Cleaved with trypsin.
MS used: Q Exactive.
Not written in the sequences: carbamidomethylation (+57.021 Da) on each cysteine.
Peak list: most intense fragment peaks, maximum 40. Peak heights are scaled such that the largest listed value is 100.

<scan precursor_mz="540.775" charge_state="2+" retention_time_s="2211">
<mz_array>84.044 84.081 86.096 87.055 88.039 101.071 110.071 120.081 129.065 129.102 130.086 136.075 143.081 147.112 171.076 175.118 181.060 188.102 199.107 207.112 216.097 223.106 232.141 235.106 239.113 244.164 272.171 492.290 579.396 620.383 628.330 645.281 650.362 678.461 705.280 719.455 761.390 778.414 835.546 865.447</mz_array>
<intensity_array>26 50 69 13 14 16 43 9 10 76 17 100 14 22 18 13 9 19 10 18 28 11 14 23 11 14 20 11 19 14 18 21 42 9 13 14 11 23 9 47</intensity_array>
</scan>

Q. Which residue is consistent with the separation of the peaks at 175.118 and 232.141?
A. The gap is 57.023, which matches glycine (G), residue mass 57.021.

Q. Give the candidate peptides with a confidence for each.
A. NTSQGTFIGR [0.99]

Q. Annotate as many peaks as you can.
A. 84.044 Q-NH3 immonium | 86.096 L/I immonium | 87.055 a1 | 101.071 Q immonium | 120.081 F immonium | 175.118 y1 | 188.102 a2 | 216.097 b2 | 232.141 y2 | 492.290 y4 | 650.362 y6 | 761.390 y7-NH3 | 778.414 y7 | 865.447 y8

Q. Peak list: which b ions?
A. b2.

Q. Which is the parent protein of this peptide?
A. RASA1 (MEDL_58062, A0A8S3UQZ3), residues 316 to 325.

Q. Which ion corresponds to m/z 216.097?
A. It is b2 at m/z 216.097: the first 2 residues (NT), charge 1+.

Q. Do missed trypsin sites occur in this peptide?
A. No, none.